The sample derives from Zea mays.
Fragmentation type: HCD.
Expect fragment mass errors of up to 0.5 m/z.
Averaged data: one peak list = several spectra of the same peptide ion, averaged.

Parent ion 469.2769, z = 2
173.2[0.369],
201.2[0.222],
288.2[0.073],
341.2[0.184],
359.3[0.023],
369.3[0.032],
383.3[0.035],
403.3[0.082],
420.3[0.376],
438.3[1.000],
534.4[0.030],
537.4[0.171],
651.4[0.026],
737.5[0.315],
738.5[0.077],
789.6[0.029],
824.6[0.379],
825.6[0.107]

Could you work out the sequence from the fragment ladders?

Taking the precursor at m/z 469.2769 with its charge of 2+, we get a neutral mass of 936.539 Da.

Stepping through the y ions from the C-terminus, beginning from water plus a proton (19.018):
y? 341.2: +322.2 = a stretch that the mass alone does not identify
y? 438.3: +97.1 = P
y? 537.4: +99.1 = V
y? 737.5: +200.1 = a gap that fits A + E, or C + P, or L/I + S, or T + V (order open)
y? 824.6: +87.1 = S
Last y -> MH+ (whole peptide): 112.9 = L/I

b series, read from the N-terminus, starting from a proton (1.007):
b2 201.2: +200.2 = a gap that fits A + E, or C + P, or L/I + S, or T + V (order open)
b3 288.2: +87.0 = S

Across the two ladders, b 288.2 to the complement of y 537.4: 113.0 = L/I

These steps get as far as LSSLVP(322.2 Da), leaving the gaps open. I and L are not distinguished.

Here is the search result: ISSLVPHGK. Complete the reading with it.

HGK accounts for the 322.2 gap (calc. 322.175).
Whole peptide: calculated 936.539 Da, measured 936.539.

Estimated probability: 0.99
Interpreted peaks: 173.2 = a2; 201.2 = b2; 288.2 = b3; 341.2 = y3; 369.3 = y7^2; 383.3 = b4-18; 438.3 = y4; 537.4 = y5; 737.5 = y7; 738.5 = y7 isotope; 824.6 = y8; 825.6 = y8 isotope